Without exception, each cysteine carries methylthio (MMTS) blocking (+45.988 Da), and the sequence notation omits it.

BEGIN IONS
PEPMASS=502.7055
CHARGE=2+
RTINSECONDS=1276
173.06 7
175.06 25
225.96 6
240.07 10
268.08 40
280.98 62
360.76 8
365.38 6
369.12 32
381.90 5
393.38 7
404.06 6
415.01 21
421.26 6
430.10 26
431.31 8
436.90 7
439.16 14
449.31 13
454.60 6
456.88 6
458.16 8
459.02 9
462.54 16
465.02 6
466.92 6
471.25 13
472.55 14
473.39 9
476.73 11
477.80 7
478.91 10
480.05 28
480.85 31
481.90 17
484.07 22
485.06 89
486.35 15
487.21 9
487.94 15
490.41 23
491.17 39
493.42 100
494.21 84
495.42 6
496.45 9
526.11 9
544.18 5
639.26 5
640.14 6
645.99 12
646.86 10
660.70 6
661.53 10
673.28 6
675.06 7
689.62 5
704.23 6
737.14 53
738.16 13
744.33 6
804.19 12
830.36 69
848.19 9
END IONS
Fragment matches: y1 = 175.06; a2 = 240.07; b2 = 268.08; y6^2+ = 369.12; y3 = 439.16; precursor-H2O^2+ = 493.42; y4 = 526.11; y5 = 640.14; y6 = 737.14; y6 iso1 = 738.16; b7 = 830.36
Assignment: (-17.03)-QRPNSCDR - strong
Modified residues: cyclisation to pyroglutamate on the N-terminus
Backbone bonds with an ion: 5 of 7
Protein match: Late cornified envelope protein 3D (LCE3D, Q9BYE3)
Protein positions: 66-73
Precursor neutral mass: 1003.396 Da

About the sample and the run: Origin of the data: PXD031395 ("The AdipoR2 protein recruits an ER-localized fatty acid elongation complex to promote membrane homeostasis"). The study's record names Caenorhabditis elegans and Homo sapiens. Sample details: material: whole worms; genotype: HA::PAQR-2 (endogenous tag); extract: anti-HA immunoprecipitate; method: Orbitrap Fusion, CID ion trap. The proteins underwent trypsin digestion. The method of fragmentation was CID. Fragment masses are of low resolution, good to about 0.5 m/z.